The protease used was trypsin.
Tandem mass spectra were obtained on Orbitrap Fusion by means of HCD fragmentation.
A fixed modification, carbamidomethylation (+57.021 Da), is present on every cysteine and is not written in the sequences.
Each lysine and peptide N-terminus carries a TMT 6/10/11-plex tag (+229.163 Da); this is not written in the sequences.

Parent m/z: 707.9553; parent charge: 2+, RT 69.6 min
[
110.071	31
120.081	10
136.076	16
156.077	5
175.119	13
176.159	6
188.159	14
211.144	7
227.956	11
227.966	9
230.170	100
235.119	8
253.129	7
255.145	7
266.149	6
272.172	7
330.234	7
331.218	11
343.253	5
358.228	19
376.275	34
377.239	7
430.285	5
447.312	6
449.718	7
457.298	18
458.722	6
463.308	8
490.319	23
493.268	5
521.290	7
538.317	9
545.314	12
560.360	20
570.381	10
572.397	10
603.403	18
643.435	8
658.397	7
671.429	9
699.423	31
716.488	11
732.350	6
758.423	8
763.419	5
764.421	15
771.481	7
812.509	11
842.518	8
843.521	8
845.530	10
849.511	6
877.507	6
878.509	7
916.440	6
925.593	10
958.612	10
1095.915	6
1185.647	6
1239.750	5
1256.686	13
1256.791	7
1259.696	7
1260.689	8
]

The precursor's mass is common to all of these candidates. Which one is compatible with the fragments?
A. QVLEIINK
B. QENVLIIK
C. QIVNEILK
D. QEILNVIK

Option A, QVLEIINK. Tally of matched b and y ions: 12 for A, 2 for B, 4 for C and 2 for D.

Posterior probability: 0.99
Identified fragments: intact tag = 230.170 | a1 = 330.234 | b1 = 358.228 | y1 = 376.275 | b2 = 457.298 | y2 = 490.319 | b3 = 570.381 | y3 = 603.403 | a4 = 671.429 | b4 = 699.423 | y4 = 716.488 | b5 = 812.509 | y5 = 845.530 | b6 = 925.593 | y6 = 958.612